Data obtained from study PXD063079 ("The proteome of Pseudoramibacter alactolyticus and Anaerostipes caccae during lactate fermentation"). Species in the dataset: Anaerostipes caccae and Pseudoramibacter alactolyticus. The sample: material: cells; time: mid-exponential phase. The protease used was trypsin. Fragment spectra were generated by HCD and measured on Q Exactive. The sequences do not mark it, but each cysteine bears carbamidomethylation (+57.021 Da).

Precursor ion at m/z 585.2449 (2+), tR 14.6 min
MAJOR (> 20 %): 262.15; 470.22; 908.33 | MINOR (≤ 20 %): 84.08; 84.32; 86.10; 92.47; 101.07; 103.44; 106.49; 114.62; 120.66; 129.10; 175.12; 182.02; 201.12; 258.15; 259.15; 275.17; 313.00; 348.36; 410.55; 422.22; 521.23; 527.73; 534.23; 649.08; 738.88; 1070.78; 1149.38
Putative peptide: DDRFDGSDSR
Confidence: 99%
Formula: C45H68N16O21
Theoretical neutral mass: 1168.4745 Da
Intensity explained: 50%
Bonds covered: 6 of 9
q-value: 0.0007
Source protein: Electron transfer flavoprotein small subunit (etfB, B0MCQ5)
Organism: Anaerostipes caccae
Residues whose order the peaks leave open: R3-F4, G6-D8
Fragment ions: 262.15 [y2] | 908.33 [b8] | 470.22 [y8^2+] | 527.73 [y9^2+] | 175.12 [y1] | 534.23 [b4] | 521.23 [y5]